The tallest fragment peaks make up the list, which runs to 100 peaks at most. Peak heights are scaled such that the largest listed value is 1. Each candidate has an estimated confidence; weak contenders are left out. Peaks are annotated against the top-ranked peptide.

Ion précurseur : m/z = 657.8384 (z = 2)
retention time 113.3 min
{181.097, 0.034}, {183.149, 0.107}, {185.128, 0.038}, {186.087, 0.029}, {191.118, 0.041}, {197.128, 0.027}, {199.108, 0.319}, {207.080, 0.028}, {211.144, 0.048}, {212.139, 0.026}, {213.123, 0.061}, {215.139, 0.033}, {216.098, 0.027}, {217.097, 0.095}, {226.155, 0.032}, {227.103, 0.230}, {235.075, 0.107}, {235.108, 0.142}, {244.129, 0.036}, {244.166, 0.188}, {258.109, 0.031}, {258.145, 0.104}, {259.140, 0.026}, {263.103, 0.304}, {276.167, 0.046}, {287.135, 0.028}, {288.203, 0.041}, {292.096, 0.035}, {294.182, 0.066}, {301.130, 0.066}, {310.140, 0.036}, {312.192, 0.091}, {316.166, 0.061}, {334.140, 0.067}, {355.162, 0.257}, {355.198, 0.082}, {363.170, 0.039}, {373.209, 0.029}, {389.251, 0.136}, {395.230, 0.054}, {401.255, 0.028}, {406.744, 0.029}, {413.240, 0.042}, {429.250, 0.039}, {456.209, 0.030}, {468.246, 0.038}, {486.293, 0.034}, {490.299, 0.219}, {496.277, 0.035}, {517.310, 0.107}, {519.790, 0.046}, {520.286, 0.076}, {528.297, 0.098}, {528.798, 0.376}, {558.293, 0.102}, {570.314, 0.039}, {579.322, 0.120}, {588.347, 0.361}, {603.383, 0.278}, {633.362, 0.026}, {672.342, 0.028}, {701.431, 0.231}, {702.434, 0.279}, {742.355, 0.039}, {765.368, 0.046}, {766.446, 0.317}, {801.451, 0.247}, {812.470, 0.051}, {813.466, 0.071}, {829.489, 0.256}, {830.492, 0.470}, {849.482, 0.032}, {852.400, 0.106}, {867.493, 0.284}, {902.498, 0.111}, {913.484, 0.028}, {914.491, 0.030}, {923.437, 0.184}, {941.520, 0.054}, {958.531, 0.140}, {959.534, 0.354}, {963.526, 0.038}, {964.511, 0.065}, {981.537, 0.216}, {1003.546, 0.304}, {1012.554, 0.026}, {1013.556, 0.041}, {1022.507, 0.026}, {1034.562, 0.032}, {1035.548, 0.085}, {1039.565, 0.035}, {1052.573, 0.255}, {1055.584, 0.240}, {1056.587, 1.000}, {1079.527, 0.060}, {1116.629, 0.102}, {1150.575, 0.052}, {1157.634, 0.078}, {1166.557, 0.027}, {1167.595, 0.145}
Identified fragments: 276.167 -> y2, 389.251 -> y3, 490.299 -> y4, 603.383 -> y5, 766.446 -> y6, 867.493 -> y7, 981.537 -> y8, 1052.573 -> y9, 1167.595 -> y10, 263.103 -> b2, 334.140 -> b3, 259.140 -> y2-NH3, 849.482 -> y7-H2O, 963.526 -> y8-H2O, 964.511 -> y8-NH3, 1034.562 -> y9-H2O, 1035.548 -> y9-NH3, 1150.575 -> y10-NH3, 235.108 -> a2, 287.135 -> int(ANT)
Matches:
1. FDANTYITLTR, very strong, 99%
Modifications: none; Elemental formula: C59H91N15O19; Mass error: +0.5 ppm; Intensity explained: 24%; Cleavages seen: 9 of 10; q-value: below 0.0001; Source protein: Homoserine O-acetyltransferase (metXA, Q8KES7); Protein positions: 259-269; Organism: Chlorobaculum tepidum
Looks chimeric with: TPITTPAFIEPK (2+, m/z 657.87): 199.108 -> b2, 244.166 -> y2, 312.192 -> b3, 373.209 -> y3, 413.240 -> b4, 486.293 -> y4, 633.362 -> y5, 801.451 -> y7, 902.498 -> y8, 1003.546 -> y9, 1116.629 -> y10

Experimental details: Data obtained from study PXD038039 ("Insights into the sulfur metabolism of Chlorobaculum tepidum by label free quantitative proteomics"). Sample species: Chlorobaculum tepidum TLS. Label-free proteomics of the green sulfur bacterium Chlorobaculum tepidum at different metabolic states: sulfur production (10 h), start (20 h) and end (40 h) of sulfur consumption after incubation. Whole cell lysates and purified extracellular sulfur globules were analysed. Sample conditions: material: whole cell lysate; time: 20 hours post incubation. The digestion used trypsin. The peptide ions were fragmented by HCD.